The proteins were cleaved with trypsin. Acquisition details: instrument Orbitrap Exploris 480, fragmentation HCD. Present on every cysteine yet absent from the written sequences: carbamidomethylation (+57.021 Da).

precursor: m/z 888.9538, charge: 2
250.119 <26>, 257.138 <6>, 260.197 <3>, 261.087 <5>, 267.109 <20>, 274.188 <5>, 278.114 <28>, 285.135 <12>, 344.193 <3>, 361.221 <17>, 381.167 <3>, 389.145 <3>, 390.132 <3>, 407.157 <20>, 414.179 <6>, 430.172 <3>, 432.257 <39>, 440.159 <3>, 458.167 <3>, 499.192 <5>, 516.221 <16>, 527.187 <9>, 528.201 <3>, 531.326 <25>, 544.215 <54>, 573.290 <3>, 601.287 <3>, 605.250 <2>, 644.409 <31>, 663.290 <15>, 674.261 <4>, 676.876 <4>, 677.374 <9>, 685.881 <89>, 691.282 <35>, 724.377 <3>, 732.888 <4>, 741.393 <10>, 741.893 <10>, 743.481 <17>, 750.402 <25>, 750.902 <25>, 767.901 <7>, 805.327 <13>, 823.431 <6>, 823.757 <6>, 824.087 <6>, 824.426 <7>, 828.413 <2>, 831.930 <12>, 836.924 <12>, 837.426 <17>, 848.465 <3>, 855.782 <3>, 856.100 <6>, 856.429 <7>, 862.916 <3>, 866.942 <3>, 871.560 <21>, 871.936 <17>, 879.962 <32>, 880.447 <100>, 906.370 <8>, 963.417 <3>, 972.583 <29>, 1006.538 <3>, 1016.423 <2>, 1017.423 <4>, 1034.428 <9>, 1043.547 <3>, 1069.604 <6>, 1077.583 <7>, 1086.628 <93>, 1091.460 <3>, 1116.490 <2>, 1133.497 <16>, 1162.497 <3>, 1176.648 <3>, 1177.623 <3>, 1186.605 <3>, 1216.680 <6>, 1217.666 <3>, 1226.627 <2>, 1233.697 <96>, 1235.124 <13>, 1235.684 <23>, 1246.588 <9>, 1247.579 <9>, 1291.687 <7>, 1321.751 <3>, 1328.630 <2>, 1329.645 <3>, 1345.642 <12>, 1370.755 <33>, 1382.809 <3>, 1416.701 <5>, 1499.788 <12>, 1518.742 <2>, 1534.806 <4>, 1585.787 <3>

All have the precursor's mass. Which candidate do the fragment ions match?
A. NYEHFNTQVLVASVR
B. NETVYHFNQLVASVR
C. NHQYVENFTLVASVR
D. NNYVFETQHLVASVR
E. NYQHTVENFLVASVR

A, peptide NYEHFNTQVLVASVR. Series b and y, matched ions: 25 for A, 10 for B, 10 for C, 10 for D and 13 for E.

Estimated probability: 0.99
Peaks accounted for:
274.188: y2
361.221: y3
432.257: y4
531.326: y5
644.409: y6
743.481: y7
972.583: y9
1086.628: y10
1233.697: y11
1370.755: y12
685.881: y12^2+
1499.788: y13
750.402: y13^2+
831.930: y14^2+
278.114: b2
407.157: b3
544.215: b4
691.282: b5
805.327: b6
906.370: b7
1034.428: b8
1133.497: b9
1246.588: b10
1345.642: b11
1416.701: b12
344.193: y3-NH3
1069.604: y10-NH3
1216.680: y11-NH3
676.876: y12-H2O^2+
677.374: y12-NH3^2+
741.393: y13-H2O^2+
741.893: y13-NH3^2+
261.087: b2-NH3
389.145: b3-H2O
390.132: b3-NH3
527.187: b4-NH3
674.261: b5-NH3
1016.423: b8-H2O
1328.630: b11-NH3
250.119: a2
516.221: a4
663.290: a5
880.447: precursor-NH3^2+
257.138: HF-CO internal
267.109: EH internal
285.135: HF internal
414.179: EHF internal
430.172: YEH internal
750.902: y13^2+ M+1